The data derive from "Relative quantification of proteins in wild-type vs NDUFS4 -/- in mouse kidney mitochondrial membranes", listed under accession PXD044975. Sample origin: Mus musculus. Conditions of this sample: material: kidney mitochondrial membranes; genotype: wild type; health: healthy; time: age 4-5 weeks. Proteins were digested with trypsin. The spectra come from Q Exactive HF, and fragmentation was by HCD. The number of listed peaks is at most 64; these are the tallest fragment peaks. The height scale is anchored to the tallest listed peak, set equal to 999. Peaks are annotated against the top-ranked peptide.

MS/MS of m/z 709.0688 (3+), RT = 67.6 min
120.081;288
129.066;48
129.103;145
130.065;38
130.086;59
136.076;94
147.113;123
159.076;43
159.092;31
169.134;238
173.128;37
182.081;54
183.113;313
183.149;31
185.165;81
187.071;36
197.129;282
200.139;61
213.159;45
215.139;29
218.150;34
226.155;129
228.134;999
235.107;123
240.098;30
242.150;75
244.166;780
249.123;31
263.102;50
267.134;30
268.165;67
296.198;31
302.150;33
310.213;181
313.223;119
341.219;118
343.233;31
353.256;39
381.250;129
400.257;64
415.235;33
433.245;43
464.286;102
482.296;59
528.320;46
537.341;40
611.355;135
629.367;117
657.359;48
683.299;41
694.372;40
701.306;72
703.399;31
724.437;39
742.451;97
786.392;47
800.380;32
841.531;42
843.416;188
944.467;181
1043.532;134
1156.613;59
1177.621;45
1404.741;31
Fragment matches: 147.113 is y1, 244.166 is y2, 343.233 is y3, 400.257 is y4, 528.320 is y5, 657.359 is y6, 786.392 is y7, 843.416 is y8, 944.467 is y9, 1043.532 is y10, 1156.613 is y11, 1404.741 is y13, 129.066 is b2, 228.134 is b3, 341.219 is b4, 537.341 is b6, 129.103 is y1-H2O, 130.086 is y1-NH3, 226.155 is y2-H2O, 200.139 is a3, 313.223 is a4, 703.399 is prec-NH3+++, 159.076 is TG internal, 169.134 is PV-CO internal, 185.165 is VI-CO internal, 187.071 is GE internal, 197.129 is PV internal, 213.159 is VI internal, 249.123 is TF internal, 310.213 is VIP internal, 381.250 is AVIP internal, 433.245 is LATF internal, 482.296 is PVLAT internal, 629.367 is PVLATF internal, 120.081 is imm(F)
Sequence: GAVIPVLATFIVTGEEQGVPK, 99%
Molecular formula: C98H161N23O29
Precursor error: +0.7 ppm
Bond coverage: 16 of 20
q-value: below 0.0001
Measured neutral mass: 2124.185 Da
Specificity: one end was not made by the enzyme
Order not shown by the fragments: G1-A2, P5-V6, L7-A8, T9-F10